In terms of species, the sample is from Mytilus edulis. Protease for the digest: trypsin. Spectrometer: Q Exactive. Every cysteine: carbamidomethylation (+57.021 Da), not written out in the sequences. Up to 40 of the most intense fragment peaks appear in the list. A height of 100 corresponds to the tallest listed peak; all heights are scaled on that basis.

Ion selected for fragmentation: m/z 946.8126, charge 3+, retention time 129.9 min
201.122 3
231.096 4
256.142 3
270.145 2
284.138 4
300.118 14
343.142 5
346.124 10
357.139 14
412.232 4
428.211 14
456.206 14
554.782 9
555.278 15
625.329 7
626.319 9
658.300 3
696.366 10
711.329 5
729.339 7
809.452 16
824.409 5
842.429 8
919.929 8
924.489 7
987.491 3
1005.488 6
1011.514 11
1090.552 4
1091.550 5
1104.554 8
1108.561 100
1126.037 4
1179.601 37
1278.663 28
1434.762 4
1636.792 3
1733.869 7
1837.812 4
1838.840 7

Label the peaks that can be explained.
625.329: y5; 696.366: y6 +A; 809.452: y7 +L; 924.489: y8 +D; 1011.514: y9 +S; 1108.561: y10 +P; 554.782: y10^2; 1179.601: y11 +A; 1278.663: y12 +V; 1434.762: y14 +GV; 1636.792: y16 +SD; 1733.869: y17 +P; 1090.552: y21^2; 231.096: b2 +TE; 346.124: b3 +D; 1091.550: y10-NH3; 300.118: int PSD; 357.139: int PSDG; 456.206: int PSDGV; 555.278: int PSDGVV

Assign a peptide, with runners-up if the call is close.
TEDIEAALYVPSDGVVAPSDLASTYVR (90%)